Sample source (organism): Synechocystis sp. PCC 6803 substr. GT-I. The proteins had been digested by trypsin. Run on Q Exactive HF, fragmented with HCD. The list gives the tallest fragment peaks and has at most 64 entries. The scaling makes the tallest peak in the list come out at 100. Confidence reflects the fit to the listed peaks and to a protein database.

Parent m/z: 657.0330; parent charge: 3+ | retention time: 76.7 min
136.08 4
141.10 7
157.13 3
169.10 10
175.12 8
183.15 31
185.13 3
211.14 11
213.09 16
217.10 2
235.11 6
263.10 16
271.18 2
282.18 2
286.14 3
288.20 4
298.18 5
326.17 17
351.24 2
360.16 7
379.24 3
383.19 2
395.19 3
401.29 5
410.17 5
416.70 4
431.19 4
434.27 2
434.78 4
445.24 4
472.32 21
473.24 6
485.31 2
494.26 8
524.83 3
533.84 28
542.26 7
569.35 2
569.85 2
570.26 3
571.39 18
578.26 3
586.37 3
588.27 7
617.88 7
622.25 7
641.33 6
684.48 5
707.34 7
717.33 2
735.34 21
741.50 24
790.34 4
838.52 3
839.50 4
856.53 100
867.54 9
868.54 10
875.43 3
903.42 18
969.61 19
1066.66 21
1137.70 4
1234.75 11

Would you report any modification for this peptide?
Yes, it carries deamidation on N11.

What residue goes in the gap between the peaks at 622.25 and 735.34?
The match is leucine or isoleucine (L/I): gap 113.09, residue mass 113.08.

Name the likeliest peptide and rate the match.
FDFPDIPAPIN(deam)GLVAILR (confidence 0.99)

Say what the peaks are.
y8: 856.53
int(IP-CO): 183.15
y10^2: 533.84
y7: 741.50
b6: 735.34
y10: 1066.66
y4: 472.32
y9: 969.61
y5: 571.39
b8: 903.42
int(PDI): 326.17
int(PD): 213.09
b2: 263.10
int(IP): 211.14
y12: 1234.75
int(PA): 169.10
int(PDIPA): 494.26
y1: 175.12
int(PA-CO): 141.10
a6: 707.34
int(DFP): 360.16
b5: 622.25
y12^2: 617.88
int(FPDI): 473.24
a2: 235.11
y6: 684.48
b3: 410.17
y3: 401.29
y11: 1137.70
y2: 288.20
y8-NH3: 839.50
int(AI): 185.13
int(IPAP): 379.24
a8: 875.43
int(AI-CO): 157.13
int(IN(deam)G): 286.14
y2-NH3: 271.18
y9^2: 485.31
int(IPA): 282.18
y11^2 M+1: 569.85
y11^2: 569.35
b6-H2O: 717.33
int(PIN(deam)G): 383.19

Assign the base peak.
The ion observed at m/z 856.53 is y8. It represents the last 8 residues (NGLVAILR), charge 1+.

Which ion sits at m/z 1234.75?
At m/z 1234.75 the ion is y12, which denotes the last 12 residues (PAPINGLVAILR), charge 1+.

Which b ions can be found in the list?
b2, b3, b5, b6 and b8.

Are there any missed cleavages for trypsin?
No missed sites.